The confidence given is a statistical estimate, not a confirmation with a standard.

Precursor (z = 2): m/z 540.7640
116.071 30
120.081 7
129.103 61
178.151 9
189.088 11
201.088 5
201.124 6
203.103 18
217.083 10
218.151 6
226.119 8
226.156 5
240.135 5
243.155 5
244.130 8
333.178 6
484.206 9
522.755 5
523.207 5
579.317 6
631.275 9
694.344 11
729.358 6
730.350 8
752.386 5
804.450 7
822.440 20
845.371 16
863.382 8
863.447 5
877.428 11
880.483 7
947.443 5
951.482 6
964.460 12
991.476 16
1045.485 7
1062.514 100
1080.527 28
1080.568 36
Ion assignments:
1080.527: precursor
822.440: y7
991.476: b8
845.371: b7-H2O
694.344: y6
484.206: b4-H2O
631.275: b5-H2O
730.350: b6-H2O
863.382: b7
120.081: immonium F
218.151: y2
579.317: y5
951.482: y8
333.178: y3
201.124: y2-NH3
Proposed sequence: EEKDFVDKA (prob. 99%)
Mods: none | Elemental formula: C47H73N11O18 | Share of listed intensity explained: 30% | Protein match: Set1/Ash2 histone methyltransferase complex subunit ASH2 (ASH2L, Q9UBL3) | Protein positions: 521-529 | Order not shown by the fragments: F5-V6

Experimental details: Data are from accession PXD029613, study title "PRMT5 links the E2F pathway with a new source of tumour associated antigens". Taxon: Homo sapiens. HLA class I complexes immunoprecipitated with W6/32 antibody, eluted with acetic acid, peptides separated on ProSwift RP-1S into two pooled fractions (even/odd), label-free, Orbitrap Fusion Lumos. The sample: strain: HCT116; material: colon cancer cells. Data were acquired on peptides that had not been treated with a protease. For these measurements the instrument was Orbitrap Fusion Lumos.